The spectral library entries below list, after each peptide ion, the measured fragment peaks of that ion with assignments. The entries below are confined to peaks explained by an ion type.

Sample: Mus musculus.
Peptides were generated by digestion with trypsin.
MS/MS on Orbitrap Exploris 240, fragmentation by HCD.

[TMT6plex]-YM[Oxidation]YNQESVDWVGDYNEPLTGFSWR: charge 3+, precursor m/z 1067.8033
120.079 | 85 [immonium F]
136.074 | 323 [immonium Y]
159.089 | 1000 [immonium W]
175.116 | 193 [y1]
183.146 | 109 [internal PL-CO]
199.105 | 65 [internal EP-CO]
211.141 | 124 [internal PL]
227.099 | 142 [internal EP]
230.166 | 241 [intact tag]
274.114 | 178 [internal SW]
278.109 | 75 [internal YN]
302.109 | 120 [internal DW]
316.145 | 114 [internal ESV]
344.166 | 84 [y2-NH3]
361.193 | 67 [y2]
365.233 | 107 [a1]
393.228 | 123 [b1]
448.222 | 175 [y3]
476.263 | 83 [b2-CH4SO]
540.260 | 236 [b2]
652.310 | 251 [y5]
703.322 | 174 [b3]
753.357 | 255 [y6]
817.362 | 254 [b4]
881.423 | 116 [b5-CH4SO]
945.414 | 136 [b5]
963.488 | 848 [y8]
1010.460 | 125 [b6-CH4SO]
1074.451 | 144 [b6]
1092.527 | 167 [y9]
1097.487 | 125 [b7-CH4SO]
1143.481 | 83 [b7-H2O]
1144.481 | 110 [b7-H2O isotope]
1161.492 | 149 [b7]
1206.572 | 192 [y10]
1311.584 | 351 [b9-CH4SO]
1369.629 | 182 [y11]
1375.581 | 370 [b9]
1541.676 | 316 [y13]
Confidence: secure, 99%

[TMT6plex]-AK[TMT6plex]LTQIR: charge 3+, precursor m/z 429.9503
112.085 | 157 [immonium R-NH3]
158.090 | 241 [y1-NH3]
175.116 | 1000 [y1]
230.166 | 531 [intact tag]
271.172 | 108 [y2-NH3]
273.208 | 71 [a1]
288.199 | 73 [y2]
301.203 | 103 [b1]
329.731 | 238 [b2(2+)]
386.272 | 295 [b3(2+)]
416.255 | 87 [y3]
427.790 | 229 [b4-H2O(2+)]
436.796 | 639 [b4(2+)]
491.819 | 90 [b5-H2O(2+)]
494.321 | 122 [y6(2+)]
500.824 | 593 [b5(2+)]
517.301 | 156 [y4]
557.368 | 51 [b6(2+)]
630.383 | 178 [y5]
872.581 | 56 [b4]
Confidence: probable, 85%
Could also be: [TMT6plex]-AK[TMT6plex]LTQLR, outside chance, 15%